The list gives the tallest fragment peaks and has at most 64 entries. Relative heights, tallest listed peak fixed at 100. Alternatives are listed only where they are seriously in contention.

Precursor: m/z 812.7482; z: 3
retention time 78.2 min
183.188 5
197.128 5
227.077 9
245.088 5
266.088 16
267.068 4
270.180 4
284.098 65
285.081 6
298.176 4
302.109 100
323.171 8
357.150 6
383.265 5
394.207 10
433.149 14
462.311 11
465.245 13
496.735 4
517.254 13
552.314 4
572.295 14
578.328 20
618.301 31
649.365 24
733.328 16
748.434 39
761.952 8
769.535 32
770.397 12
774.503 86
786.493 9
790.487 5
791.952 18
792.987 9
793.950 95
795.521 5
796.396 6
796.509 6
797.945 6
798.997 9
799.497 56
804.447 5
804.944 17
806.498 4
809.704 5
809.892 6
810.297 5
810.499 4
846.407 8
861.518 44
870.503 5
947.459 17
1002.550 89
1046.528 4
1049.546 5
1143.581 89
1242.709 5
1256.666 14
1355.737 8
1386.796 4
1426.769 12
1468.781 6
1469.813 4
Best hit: [Carbamyl]-NSGMPPGAAAIAVLPVTLDTPMNR
ID confidence: almost certain, 99%
Modifications: carbamylation on the N-terminus
Precursor mass error: -3.0 ppm
Share of listed intensity explained: 47%
Cleavages seen: 13 of 23
Order not shown by the fragments: N1-S2, P5-I11, P21-R24
Interpreted peaks: 517.25 = y4+; 618.30 = y5+; 733.33 = y6+; 846.41 = y7+; 947.46 = y8+; 1046.53 = y9+; 1143.58 = y10+; 572.30 = y10++; 1256.67 = y11+; 1355.74 = y12+; 1426.77 = y13+; 1002.55 = y20++; 245.09 = b2+; 302.11 = b3+; 433.15 = b4+; 227.08 = b2-H2O+; 284.10 = b3-H2O+; 285.08 = b3-NH3+; 197.13 = int. PV; 298.18 = int. PVT; 323.17 = int. PPGA; 394.21 = int. PPGAA; 465.25 = int. PPGAAA

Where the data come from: Taxon: Homo sapiens. Digestion of the proteins employed trypsin. Fragmentation technique: HCD.